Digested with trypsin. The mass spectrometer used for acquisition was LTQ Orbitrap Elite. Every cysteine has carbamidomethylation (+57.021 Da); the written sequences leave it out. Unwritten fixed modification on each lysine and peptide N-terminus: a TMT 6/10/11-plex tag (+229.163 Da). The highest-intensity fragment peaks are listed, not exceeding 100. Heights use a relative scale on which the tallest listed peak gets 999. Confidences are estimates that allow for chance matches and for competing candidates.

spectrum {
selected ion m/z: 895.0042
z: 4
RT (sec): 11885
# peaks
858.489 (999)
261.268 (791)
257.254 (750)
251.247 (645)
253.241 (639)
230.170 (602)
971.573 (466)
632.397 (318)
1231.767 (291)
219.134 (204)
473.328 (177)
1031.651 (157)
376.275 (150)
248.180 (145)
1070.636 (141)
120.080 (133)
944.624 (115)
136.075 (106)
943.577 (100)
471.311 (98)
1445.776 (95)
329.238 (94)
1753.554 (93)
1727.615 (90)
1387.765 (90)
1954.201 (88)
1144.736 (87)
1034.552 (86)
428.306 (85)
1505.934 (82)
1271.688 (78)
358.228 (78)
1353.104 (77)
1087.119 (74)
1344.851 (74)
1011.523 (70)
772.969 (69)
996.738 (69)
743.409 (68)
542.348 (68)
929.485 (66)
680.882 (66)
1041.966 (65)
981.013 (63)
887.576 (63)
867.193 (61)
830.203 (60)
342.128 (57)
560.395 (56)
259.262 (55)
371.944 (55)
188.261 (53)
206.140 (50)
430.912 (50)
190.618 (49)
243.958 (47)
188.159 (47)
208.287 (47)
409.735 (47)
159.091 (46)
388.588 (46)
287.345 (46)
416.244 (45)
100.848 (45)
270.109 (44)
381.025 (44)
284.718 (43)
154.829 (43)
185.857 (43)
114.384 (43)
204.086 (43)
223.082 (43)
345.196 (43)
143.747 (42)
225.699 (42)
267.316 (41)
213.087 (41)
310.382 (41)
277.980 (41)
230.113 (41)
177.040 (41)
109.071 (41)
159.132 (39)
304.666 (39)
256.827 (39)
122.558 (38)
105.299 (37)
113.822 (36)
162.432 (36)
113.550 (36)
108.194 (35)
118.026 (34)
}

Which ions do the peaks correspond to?
ion	m/z
y1 +K	376.275
y2 +P	473.328
y5 +GGK	944.624
y6 +S	1031.651
y7 +L	1144.736
y8 +S	1231.767
y9 +L	1344.851
b1 +V	329.238
b2 +V	428.306
b4 +FG	632.397
b6 +PE	858.489
b7 +L	971.573
b8 +V	1070.636
b11 +M[+15.9949]LG	1387.765
a7	943.577
internal-GPD	270.109
internal-PDE	342.128
imm F	120.080
intact tag	230.170

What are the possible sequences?
VVFGPELVM[+15.9949]LGPDEQFTQLSLSGGKPK - 99%

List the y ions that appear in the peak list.
y1, y2, y5, y6, y7, y8 and y9.